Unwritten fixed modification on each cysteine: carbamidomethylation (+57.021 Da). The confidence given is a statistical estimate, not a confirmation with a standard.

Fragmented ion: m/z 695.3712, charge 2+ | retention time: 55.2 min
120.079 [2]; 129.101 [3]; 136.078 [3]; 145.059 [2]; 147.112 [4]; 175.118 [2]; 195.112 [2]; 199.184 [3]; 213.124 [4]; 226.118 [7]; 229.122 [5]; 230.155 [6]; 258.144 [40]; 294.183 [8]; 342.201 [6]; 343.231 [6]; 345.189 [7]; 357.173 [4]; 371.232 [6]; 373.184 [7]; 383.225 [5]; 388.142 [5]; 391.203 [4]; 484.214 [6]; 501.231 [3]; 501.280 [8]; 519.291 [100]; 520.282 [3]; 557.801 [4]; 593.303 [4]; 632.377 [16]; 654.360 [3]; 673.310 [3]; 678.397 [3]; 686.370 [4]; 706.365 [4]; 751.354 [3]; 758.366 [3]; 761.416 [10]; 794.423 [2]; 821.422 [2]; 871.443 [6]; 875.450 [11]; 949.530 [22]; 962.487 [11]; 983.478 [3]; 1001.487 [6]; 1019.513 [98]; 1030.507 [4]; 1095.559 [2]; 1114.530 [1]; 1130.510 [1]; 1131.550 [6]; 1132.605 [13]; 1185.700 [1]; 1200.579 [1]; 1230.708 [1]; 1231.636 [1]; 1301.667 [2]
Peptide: SGLIGSNELPGAFK - 99%
Modified residues: none | Molecular formula: C62H100N16O20 | Theoretical neutral mass: 1388.7300 Da | Precursor mass error: -1.5 ppm | Backbone bonds with an ion: 10 of 13
Interpreted peaks:
147.112: y1
294.183: y2
519.291: y5
632.377: y6
761.416: y7
875.450: y8
962.487: y9
1019.513: y10
1132.605: y11
145.059: b2
258.144: b3
371.232: b4
758.366: b8
871.443: b9
129.101: y1-H2O
1001.487: y10-H2O
557.801: y11-H2O++
343.231: a4
686.370: prec-H2O++
226.118: int(PGA)
357.173: int(NEL)
373.184: int(PGAF)
388.142: int(GSNE)
120.079: imm F

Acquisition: Organism: Cyprinus carpio. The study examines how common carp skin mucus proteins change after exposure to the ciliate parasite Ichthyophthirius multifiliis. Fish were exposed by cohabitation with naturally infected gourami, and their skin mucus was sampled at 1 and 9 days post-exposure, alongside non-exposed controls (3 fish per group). Recorded for this sample: material: skin mucus; treatment: Ichthyophthirius multifiliis exposure by cohabitation; time: 9 days post-exposure; group: exposed 9 days. The protein sample was treated with trypsin for digestion. Source instrument: TripleTOF 5600.